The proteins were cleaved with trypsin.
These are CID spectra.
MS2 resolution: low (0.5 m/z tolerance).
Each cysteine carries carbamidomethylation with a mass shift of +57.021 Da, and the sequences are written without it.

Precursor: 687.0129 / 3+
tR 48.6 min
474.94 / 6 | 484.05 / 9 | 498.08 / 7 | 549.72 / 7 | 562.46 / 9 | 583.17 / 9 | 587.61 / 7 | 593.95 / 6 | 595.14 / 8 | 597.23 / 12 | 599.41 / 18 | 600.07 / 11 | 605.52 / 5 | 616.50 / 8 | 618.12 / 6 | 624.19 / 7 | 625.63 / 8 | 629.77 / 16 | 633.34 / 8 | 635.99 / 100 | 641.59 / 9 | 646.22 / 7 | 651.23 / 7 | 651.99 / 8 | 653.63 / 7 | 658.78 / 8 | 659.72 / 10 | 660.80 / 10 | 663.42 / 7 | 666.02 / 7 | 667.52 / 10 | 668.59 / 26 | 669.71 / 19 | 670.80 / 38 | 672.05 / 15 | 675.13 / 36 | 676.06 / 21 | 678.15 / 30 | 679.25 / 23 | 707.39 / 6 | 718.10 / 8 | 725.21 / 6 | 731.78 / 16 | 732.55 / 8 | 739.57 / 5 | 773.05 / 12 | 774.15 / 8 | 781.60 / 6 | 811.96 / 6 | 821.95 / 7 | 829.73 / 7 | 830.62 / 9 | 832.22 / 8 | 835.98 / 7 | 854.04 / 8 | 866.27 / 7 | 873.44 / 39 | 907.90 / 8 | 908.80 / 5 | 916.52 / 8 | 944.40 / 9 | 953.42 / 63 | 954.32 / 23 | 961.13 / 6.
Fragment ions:
mz,ion
731.78,y13++
781.60,y14++
597.23,b6+
944.40,y8-NH3+
Leading candidate: ILTAVVQGMNANETNNDVR
Match probability: 90%
Formula: C84H143N27O31S
Calculated monoisotopic mass: 2058.0164 Da
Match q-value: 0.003